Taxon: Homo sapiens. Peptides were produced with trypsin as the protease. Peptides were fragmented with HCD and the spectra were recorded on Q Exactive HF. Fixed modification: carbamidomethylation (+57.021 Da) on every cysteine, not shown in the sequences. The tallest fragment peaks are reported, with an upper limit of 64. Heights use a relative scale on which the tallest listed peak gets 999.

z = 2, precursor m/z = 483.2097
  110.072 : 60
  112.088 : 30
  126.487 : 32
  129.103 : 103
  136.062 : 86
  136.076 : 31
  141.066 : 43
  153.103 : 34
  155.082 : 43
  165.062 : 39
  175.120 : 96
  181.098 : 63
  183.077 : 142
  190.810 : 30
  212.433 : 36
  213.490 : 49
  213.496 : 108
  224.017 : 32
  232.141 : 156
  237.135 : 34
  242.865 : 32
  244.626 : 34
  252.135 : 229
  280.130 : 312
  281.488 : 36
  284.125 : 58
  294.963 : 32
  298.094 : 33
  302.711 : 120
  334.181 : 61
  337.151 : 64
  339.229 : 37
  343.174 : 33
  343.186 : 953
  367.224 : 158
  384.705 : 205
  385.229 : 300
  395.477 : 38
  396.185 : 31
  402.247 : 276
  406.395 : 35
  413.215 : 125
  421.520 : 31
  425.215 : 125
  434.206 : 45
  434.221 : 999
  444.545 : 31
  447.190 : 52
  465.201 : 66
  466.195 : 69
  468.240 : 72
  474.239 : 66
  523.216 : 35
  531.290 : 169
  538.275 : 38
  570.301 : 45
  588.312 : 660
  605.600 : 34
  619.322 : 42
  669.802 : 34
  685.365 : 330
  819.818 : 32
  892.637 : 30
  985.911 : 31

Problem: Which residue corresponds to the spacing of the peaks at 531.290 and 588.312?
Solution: The gap amounts to 57.022; the matching residue is glycine (G) at residue mass 57.021.

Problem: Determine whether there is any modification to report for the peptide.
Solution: Yes, report acetylation on the N-terminus and phosphorylation on T2.

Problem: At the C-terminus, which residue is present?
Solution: R (arginine).

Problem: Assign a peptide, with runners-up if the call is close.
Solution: [Acetyl]-GT[Phospho]PGEGLGR - secure, 99%

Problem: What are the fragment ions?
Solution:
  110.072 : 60 ?
  112.088 : 30 imm R-17
  126.487 : 32 ?
  129.103 : 103 ?
  136.062 : 86 ?
  136.076 : 31 ?
  141.066 : 43 ?
  153.103 : 34 ?
  155.082 : 43 PG internal
  165.062 : 39 ?
  175.120 : 96 y1
  181.098 : 63 ?
  183.077 : 142 b2-98
  190.810 : 30 ?
  212.433 : 36 ?
  213.490 : 49 ?
  213.496 : 108 ?
  224.017 : 32 ?
  232.141 : 156 y2
  237.135 : 34 ?
  242.865 : 32 ?
  244.626 : 34 ?
  252.135 : 229 ?
  280.130 : 312 b3-98
  281.488 : 36 ?
  284.125 : 58 PGE internal
  294.963 : 32 ?
  298.094 : 33 ?
  302.711 : 120 ?
  334.181 : 61 y7-18^2+
  337.151 : 64 b4-98
  339.229 : 37 ?
  343.174 : 33 ?
  343.186 : 953 y7^2+
  367.224 : 158 ?
  384.705 : 205 y8-98^2+
  385.229 : 300 ?
  395.477 : 38 ?
  396.185 : 31 ?
  402.247 : 276 y4
  406.395 : 35 ?
  413.215 : 125 ?
  421.520 : 31 ?
  425.215 : 125 ?
  434.206 : 45 ?
  434.221 : 999 parent-98^2+
  444.545 : 31 ?
  447.190 : 52 ?
  465.201 : 66 ?
  466.195 : 69 b5-98
  468.240 : 72 ?
  474.239 : 66 ?
  523.216 : 35 b6-98
  531.290 : 169 y5
  538.275 : 38 ?
  570.301 : 45 y6-18
  588.312 : 660 y6
  605.600 : 34 ?
  619.322 : 42 ?
  669.802 : 34 ?
  685.365 : 330 y7
  819.818 : 32 ?
  892.637 : 30 ?
  985.911 : 31 ?

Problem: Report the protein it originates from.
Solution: Putative hydrolase DDAH2 (DDAH2, O95865), residues 2 to 10.